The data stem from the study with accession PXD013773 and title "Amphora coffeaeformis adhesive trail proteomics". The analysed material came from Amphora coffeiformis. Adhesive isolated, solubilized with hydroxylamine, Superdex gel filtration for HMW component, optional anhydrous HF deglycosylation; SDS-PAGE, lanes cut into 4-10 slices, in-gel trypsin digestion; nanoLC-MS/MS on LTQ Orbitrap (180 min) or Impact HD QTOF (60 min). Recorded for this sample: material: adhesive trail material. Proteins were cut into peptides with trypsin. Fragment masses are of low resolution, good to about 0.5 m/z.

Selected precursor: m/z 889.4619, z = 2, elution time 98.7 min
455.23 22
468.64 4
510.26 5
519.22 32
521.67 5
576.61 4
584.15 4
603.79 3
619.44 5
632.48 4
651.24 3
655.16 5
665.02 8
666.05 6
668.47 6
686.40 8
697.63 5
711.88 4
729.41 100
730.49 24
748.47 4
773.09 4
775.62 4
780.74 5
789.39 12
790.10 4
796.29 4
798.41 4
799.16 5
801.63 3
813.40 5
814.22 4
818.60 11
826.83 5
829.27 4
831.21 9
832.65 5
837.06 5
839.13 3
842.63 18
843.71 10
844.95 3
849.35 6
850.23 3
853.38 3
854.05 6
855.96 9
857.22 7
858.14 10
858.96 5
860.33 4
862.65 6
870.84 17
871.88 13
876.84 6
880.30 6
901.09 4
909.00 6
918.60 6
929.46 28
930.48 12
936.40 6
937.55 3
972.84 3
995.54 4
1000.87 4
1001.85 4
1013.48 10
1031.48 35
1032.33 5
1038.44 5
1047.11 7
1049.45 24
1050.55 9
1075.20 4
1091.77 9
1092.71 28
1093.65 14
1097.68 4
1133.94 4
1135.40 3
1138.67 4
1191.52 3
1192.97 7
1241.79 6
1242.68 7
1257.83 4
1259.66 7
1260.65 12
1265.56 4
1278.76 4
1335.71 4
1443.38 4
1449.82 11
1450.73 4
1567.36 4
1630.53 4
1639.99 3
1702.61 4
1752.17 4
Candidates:
  TVQGGGSVYSIPLPAGM(ox)K (almost certain)
Calculated mass: 1776.9080 Da | Error: +0.7 ppm | Bonds covered: 10 of 17 | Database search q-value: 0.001 | Taxon: Amphora coffeiformis | Stretches of unproven order: T1-V2, S7-V8, P14-K18
Fragment ions: 519.22 = y_5, 632.48 = y_6, 686.40 = b_8, 729.41 = y_7, 730.49 = y_7 iso1, 789.39 = y_16 2+, 842.63 = y_8, 843.71 = y_8 iso1, 849.35 = b_9, 850.23 = b_9 iso1, 918.60 = b_10-H2O, 929.46 = y_9, 930.48 = y_9 iso1, 936.40 = b_10, 937.55 = b_10 iso1, 1031.48 = b_11-H2O, 1032.33 = b_11-H2O iso1, 1049.45 = b_11, 1050.55 = b_11 iso1, 1092.71 = y_10, 1093.65 = y_10 iso1, 1241.79 = b_13-H2O, 1242.68 = b_13-NH3, 1259.66 = b_13, 1260.65 = y_12-H2O, 1278.76 = y_12, 1335.71 = y_13, 1449.82 = y_15, 1450.73 = y_15 iso1